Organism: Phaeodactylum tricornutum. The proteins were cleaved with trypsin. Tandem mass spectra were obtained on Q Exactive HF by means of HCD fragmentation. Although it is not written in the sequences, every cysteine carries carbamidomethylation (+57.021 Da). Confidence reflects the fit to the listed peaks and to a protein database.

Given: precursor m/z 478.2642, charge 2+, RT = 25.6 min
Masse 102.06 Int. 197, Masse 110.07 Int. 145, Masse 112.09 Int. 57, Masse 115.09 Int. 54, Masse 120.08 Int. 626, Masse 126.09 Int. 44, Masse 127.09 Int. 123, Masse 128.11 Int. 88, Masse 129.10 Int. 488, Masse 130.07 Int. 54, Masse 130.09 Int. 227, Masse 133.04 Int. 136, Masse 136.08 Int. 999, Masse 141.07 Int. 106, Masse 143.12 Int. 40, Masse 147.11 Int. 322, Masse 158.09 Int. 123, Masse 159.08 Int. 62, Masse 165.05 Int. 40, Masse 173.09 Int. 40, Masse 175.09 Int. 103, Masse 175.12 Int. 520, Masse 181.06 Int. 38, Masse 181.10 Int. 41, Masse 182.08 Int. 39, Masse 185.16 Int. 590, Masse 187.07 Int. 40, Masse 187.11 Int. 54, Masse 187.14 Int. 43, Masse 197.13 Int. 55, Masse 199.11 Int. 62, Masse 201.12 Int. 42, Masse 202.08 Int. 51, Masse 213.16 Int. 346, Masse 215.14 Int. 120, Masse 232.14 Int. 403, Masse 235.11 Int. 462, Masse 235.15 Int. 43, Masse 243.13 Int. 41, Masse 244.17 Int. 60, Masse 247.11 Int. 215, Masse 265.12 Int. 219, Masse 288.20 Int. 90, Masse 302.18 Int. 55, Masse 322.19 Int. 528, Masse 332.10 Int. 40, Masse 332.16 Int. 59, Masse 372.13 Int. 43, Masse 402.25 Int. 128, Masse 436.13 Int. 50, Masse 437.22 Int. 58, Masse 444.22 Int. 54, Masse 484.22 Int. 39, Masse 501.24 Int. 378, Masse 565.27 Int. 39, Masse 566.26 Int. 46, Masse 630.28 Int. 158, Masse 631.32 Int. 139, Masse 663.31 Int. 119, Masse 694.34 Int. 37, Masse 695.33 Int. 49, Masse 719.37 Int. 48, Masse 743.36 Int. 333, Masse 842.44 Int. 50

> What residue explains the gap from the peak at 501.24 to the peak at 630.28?
The difference is 129.04, which corresponds to glutamate (E), residue mass 129.04.

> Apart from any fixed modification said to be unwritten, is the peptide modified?
None.

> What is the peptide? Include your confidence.
IVLEGPDGR (near certain, 99%)

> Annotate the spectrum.
102.06 -> immonium E, 112.09 -> immonium R-NH3, 158.09 -> y1-NH3, 175.12 -> y1, 185.16 -> a2, 213.16 -> b2, 232.14 -> y2, 444.22 -> y4, 484.22 -> y5-NH3, 501.24 -> y5, 630.28 -> y6, 743.36 -> y7, 842.44 -> y8